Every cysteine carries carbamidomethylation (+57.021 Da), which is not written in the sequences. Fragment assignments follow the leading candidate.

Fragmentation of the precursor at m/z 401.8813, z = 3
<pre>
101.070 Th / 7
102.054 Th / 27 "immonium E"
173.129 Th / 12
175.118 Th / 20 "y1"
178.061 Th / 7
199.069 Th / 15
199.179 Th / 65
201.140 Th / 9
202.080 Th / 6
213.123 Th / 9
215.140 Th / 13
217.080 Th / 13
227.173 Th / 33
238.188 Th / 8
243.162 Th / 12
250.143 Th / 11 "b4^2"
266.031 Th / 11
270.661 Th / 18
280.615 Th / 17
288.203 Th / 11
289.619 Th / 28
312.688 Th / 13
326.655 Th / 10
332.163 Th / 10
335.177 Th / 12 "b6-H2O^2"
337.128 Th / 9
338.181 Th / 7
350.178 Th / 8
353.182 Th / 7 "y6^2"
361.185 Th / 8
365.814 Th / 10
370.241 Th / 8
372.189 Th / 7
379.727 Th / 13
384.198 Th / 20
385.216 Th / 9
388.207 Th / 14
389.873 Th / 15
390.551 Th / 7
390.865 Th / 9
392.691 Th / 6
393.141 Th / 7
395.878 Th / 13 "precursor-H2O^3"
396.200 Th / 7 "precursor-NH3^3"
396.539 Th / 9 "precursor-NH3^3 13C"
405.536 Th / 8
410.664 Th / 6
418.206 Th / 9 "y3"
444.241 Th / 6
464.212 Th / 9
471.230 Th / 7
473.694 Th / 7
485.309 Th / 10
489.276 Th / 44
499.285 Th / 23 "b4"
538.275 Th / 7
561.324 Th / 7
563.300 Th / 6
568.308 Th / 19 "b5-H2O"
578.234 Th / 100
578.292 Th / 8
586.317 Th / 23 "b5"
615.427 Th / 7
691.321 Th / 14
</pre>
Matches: {"GWRVSTVNER": "90%"}
Chemical formula: C51H82N18O16
Calculated mass: 1202.6156 Da
Organism: Homo sapiens

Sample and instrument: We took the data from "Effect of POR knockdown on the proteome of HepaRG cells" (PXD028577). The analysed material came from Homo sapiens. Proteomic effects of CRISPR/Cas9-mediated POR knockdown in the human hepatic cell line HepaRG were studied. Two independent POR knockdown lines were compared with a vector control line using label-free LC-MS/MS, with three biological replicates each. Proteolytic enzyme: trypsin. The experiment used 6550 iFunnel Q-TOF LC/MS as its mass spectrometer.